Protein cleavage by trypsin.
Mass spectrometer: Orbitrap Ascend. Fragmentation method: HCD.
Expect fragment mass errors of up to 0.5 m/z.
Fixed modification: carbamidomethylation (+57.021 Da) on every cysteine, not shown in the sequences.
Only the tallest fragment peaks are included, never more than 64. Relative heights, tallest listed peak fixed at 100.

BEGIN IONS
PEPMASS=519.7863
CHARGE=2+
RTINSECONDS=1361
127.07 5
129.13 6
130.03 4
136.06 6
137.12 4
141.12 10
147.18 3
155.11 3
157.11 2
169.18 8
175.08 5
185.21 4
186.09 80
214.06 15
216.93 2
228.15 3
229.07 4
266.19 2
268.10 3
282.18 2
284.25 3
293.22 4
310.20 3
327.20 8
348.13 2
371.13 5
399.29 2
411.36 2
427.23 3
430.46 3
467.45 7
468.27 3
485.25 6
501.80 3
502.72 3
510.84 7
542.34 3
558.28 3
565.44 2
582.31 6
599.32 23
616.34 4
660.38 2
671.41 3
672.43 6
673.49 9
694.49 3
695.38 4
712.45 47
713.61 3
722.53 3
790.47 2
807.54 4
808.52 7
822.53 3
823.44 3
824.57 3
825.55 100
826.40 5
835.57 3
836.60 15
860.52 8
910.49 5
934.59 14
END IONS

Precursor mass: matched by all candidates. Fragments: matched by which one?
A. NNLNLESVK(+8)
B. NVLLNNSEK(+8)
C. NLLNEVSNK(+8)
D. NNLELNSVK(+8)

Choice B (NVLLNNSEK(+8)).

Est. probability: 99%
Interpreted peaks: 155.11 (y1) | 186.09 (a2) | 214.06 (b2) | 266.19 (y2-H2O) | 284.25 (y2) | 310.20 (b3-NH3) | 327.20 (b3) | 371.13 (y3) | 485.25 (y4) | 582.31 (y5-NH3) | 599.32 (y5) | 695.38 (y6-NH3) | 712.45 (y6) | 713.61 (y6 isotope) | 807.54 (y7-H2O) | 808.52 (y7-NH3) | 825.55 (y7) | 826.40 (y7 isotope)